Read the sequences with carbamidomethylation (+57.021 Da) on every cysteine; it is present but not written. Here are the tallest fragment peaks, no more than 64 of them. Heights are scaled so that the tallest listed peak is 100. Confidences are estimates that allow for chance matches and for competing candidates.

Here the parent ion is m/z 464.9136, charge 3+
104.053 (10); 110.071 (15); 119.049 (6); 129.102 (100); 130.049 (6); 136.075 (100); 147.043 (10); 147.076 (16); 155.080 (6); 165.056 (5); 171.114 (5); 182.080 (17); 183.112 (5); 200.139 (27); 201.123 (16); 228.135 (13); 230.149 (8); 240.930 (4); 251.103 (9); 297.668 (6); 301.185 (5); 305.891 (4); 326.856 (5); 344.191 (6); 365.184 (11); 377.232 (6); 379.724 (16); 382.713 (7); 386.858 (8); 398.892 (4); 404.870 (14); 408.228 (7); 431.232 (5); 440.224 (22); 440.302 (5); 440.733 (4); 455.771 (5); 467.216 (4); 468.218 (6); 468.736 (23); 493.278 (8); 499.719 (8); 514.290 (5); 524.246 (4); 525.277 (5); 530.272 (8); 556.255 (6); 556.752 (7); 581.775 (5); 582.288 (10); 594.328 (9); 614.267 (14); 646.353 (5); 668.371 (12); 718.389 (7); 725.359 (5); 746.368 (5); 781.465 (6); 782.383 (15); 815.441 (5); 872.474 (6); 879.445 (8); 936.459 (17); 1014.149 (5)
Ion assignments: 104.053 imm(M), 129.102 y1-H2O, 200.139 y2-H2O, 201.123 y2-NH3, 230.149 b2, 297.668 y5²⁺, 301.185 y3-CH4SO, 344.191 b3, 365.184 y3, 431.232 y12³⁺, 440.224 y8²⁺, 468.736 y9²⁺, 493.278 y4, 514.290 b5, 525.277 y10²⁺, 582.288 y11²⁺, 594.328 y5, 646.353 y12²⁺, 668.371 b7, 718.389 y7-CH4SO, 725.359 y6, 782.383 y7, 815.441 y8-CH4SO, 879.445 y8, 936.459 y9
Possible identities:
1. TKNLGPGMTKM(+15.99)AK 0.99
Chemical formula: C58H105N17O18S2 | Matched intensity: 47% | Cleavages seen: 10 of 12 | From protein: Vinculin (VCL, P18206) | Protein positions: 161-173 | Taxon: Homo sapiens | Measured neutral mass: 1391.719 Da | Stretches of unproven order: M11-K13

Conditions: The origin of the sample is Homo sapiens. The experiment used HCD for fragmentation.